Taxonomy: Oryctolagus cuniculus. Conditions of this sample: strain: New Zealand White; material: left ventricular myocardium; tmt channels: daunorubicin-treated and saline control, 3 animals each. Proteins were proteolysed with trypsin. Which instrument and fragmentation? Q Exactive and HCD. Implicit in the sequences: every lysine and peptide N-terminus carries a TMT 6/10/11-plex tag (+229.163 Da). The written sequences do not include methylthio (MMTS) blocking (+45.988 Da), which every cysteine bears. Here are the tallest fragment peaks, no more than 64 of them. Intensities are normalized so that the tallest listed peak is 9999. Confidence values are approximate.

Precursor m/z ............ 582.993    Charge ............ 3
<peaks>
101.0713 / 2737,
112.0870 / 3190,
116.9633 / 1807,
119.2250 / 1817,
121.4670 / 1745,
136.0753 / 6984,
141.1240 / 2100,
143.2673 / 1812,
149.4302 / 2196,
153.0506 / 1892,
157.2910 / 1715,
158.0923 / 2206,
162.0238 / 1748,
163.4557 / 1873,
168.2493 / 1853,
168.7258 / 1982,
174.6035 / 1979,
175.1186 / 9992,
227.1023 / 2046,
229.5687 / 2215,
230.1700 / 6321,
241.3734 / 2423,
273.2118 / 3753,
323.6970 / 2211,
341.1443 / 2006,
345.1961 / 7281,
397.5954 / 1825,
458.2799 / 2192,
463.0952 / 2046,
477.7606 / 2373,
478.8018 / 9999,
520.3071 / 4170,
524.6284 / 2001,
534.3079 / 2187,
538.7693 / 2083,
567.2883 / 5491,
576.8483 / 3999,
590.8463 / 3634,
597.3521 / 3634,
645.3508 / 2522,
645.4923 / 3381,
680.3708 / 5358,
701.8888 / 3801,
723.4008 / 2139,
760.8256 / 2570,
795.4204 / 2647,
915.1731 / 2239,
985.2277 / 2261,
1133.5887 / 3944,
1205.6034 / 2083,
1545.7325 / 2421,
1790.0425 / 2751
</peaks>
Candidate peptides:
- DIRPENIIYQTR	99%
Elemental formula: C74[13C]4H128N21[15N]O23
Calculated monoisotopic mass: 1745.9627 Da
Matched intensity: 47%
Bond coverage: 7 of 11
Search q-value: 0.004
Protein's organism: Oryctolagus cuniculus
Precursor neutral mass: 1745.957 Da
Cleavage: one end was not made by the enzyme
Annotation: 101.0713 is imm. Q, 112.0870 is imm. R-17, 136.0753 is imm. Y, 158.0923 is y(1)-17, 175.1186 is y(1), 230.1700 is intact tag, 341.1443 is PEN internal, 345.1961 is b(1), 458.2799 is b(2), 477.7606 is b(6)^2+, 534.3079 is b(7)^2+, 567.2883 is y(4), 590.8463 is b(8)^2+, 597.3521 is b(3)-17, 645.3508 is y(10)^2+, 680.3708 is y(5), 701.8888 is y(11)^2+, 1133.5887 is y(9)